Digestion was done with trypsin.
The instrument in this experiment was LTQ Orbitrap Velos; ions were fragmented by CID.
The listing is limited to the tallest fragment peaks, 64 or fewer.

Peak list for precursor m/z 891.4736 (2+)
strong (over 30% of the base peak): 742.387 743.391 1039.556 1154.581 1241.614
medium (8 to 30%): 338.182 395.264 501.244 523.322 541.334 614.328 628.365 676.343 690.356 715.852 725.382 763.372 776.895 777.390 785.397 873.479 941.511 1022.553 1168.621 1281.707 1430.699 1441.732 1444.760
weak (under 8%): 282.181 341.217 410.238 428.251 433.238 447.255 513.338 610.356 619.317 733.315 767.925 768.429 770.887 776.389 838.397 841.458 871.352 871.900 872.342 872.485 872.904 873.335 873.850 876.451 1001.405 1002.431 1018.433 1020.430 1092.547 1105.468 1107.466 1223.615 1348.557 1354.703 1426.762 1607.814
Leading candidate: VIQSLSDPTVQLYYR [0.99]
Modifications: none; Molecular formula: C81H128N20O25; Matched intensity: 74%; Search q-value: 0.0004; Measured neutral mass: 1780.933 Da
Explained peaks: 338.18 is y2, 341.22 is b3, 410.24 is b4-H2O, 428.25 is b4, 501.24 is y3, 513.34 is a5, 523.32 is b5-H2O, 541.33 is b5, 610.36 is b6-H2O, 614.33 is y4, 628.37 is b6, 725.38 is b7-H2O, 742.39 is y5, 743.39 is b7, 776.39 is y13-H2O²⁺, 776.90 is y13-H2O²⁺+i, 777.39 is y13-H2O²⁺+2i, 785.40 is y13²⁺, 841.46 is y6, 1022.55 is b10-H2O, 1039.56 is y8, 1154.58 is y9, 1168.62 is b11, 1241.61 is y10, 1281.71 is b12, 1354.70 is y11, 1426.76 is b13-H2O, 1441.73 is y12, 1444.76 is b13